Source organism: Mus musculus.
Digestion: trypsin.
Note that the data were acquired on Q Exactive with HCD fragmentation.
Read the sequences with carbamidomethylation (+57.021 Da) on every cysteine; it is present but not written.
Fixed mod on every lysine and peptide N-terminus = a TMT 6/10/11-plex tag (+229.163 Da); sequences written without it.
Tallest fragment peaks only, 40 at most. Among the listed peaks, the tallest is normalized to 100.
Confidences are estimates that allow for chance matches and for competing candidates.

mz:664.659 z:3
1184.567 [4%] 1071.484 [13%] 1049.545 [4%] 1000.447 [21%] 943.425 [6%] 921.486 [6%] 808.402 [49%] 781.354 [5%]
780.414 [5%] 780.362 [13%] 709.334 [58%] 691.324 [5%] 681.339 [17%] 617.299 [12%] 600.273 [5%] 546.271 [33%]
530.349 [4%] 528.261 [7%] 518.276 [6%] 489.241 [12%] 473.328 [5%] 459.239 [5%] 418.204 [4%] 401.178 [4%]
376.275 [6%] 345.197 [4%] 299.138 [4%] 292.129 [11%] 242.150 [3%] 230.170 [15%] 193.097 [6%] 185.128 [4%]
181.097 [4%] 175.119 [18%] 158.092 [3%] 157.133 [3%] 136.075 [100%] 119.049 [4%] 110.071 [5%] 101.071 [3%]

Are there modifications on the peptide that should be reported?
The answer is no.

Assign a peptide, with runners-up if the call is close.
#1 DNSYVIAGYYQANER 99%

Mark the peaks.
y1 +R at 175.12 | y3 +NE at 418.20 | y4 +A at 489.24 | y5 +Q at 617.30 | y6 +Y at 780.36 | y7 +Y at 943.43 | y8 +G at 1000.45 | y9 +A at 1071.48 | y10 +I at 1184.57 | b1 +D at 345.20 | b2 +N at 459.24 | b3 +S at 546.27 | b4 +Y at 709.33 | b5 +V at 808.40 | b6 +I at 921.49 | b8 +AG at 1049.55 | y1-NH3 at 158.09 | y3-NH3 at 401.18 | y5-NH3 at 600.27 | b3-H2O at 528.26 | b4-H2O at 691.32 | a3 at 518.28 | a4 at 681.34 | internal IA-CO at 157.13 | internal IA at 185.13 | internal IAG at 242.15 | internal YQ at 292.13 | imm. Q at 101.07 | imm. Y at 136.08 | cleaved tag at 230.17

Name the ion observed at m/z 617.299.
m/z 617.299, ion y5, the last 5 residues (QANER), charge 1+.

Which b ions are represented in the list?
b1, b2, b3, b4, b5, b6 and b8.

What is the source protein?
ER membrane protein complex subunit 8 (Emc8, O70378), residues 81 to 95; number of other genes with the same peptide: 1.

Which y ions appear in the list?
y1, y3, y4, y5, y6, y7, y8, y9 and y10.